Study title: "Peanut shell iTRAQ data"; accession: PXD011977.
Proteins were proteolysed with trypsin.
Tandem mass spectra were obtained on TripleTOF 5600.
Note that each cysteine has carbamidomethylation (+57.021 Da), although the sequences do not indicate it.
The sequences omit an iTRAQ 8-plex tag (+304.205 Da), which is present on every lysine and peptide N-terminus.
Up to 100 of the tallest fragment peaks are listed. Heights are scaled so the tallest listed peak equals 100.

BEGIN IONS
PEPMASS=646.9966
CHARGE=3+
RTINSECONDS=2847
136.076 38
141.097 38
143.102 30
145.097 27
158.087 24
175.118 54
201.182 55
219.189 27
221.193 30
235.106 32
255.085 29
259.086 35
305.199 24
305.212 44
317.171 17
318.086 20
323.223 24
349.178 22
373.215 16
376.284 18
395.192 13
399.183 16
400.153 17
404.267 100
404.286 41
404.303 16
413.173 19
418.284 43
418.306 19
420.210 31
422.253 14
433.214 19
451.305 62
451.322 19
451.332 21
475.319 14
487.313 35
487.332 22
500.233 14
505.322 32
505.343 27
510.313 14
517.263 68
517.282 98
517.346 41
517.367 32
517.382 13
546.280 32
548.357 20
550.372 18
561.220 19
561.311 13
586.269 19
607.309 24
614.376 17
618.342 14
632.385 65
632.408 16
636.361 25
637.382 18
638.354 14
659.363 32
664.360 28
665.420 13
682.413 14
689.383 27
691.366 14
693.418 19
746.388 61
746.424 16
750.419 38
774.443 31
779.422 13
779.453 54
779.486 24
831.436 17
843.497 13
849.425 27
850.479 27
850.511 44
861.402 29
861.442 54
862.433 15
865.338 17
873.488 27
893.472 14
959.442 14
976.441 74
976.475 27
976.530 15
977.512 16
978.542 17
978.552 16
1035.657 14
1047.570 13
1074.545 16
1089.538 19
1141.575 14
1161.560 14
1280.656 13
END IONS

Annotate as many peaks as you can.
- 175.12: y1
- 433.21: y3
- 546.28: y4
- 659.36: y5
- 746.39: y6
- 861.44: y7
- 976.48: y8
- 1089.54: y9
- 404.29: b1
- 517.37: b2
- 632.39: b3
- 779.45: b4
- 850.51: b5
- 1280.66: b9
- 158.09: y1-17
- 959.44: y8-17
- 614.38: b3-18
- 376.28: a1
- 318.09: internal-DDS
- 305.21: tag ion
- 862.43: y7 isotope

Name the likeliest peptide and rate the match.
VLN[+0.9840]FAIDDSILEER (very strong, 99%)

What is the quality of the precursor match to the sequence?
The error is -29.5 ppm relative to the theoretical m/z of 647.0157.

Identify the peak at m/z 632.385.
m/z: 632.385 | Ion: b3 | Description: the first 3 residues (VLN), charge 1+

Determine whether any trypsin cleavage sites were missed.
No site was missed.